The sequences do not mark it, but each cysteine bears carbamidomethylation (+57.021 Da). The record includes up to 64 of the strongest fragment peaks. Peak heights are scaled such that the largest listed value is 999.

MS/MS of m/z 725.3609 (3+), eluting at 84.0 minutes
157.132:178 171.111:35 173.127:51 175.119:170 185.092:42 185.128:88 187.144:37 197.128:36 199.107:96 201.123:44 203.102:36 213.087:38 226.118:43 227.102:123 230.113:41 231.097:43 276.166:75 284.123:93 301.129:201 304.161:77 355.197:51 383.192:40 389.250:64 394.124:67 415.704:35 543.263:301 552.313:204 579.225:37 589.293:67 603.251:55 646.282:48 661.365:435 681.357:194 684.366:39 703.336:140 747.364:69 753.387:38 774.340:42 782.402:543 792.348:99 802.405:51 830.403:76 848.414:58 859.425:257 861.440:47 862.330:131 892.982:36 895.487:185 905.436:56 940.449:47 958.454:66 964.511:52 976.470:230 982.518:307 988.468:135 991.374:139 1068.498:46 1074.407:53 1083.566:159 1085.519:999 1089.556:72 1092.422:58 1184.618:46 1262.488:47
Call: AIGKDDFTQIPEGVNGVEER (0.99)
Modifications: none
Elemental formula: C93H148N26O34
Monoisotopic mass: 2173.0651 Da
Precursor error: -2.0 ppm
Share of listed intensity explained: 47%
Bond coverage: 12 of 19
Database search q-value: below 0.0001
Source protein: Dihydropyrimidinase like 3 (dpysl3, A0A671Y1D7)
Location: 444-463
Protein's organism: Sparus aurata
Order taken from the database: A1-I2, G3-F7, G16-E18
Fragment matches:
157.132: a2
171.111: internal IG
175.119: y1
185.128: b2
199.107: internal PE-CO
227.102: internal PE
230.113: internal TQ
284.123: internal PEG
304.161: y2
383.192: internal PEGV
415.704: b8-H2O²⁺
543.263: y10²⁺
589.293: y5
703.336: y6
747.364: b7
802.405: y7
830.403: b8-H2O
848.414: b8
859.425: y8
958.454: b9-H2O
976.470: b9
988.468: y9
1068.498: y10-NH3
1085.519: y10
1089.556: b10
Another precursor seems to contribute: YHSSQSGDETTSLTEYLTR/3 at m/z 725.67, with y2 276.166, b2 301.129, y3 389.250, y4 552.313, b5 603.251, y5 681.357, y6 782.402, b8 862.330, y7 895.487, y8 982.518, b9 991.374, y9 1083.566, b10 1092.422, y10 1184.618

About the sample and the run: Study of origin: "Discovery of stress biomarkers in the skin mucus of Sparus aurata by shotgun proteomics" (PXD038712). The sample under study is from Sparus aurata. Recorded for this sample: material: skin mucus; treatment: hypoxia. Proteins were cut into peptides with trypsin. Which instrument? Q Exactive.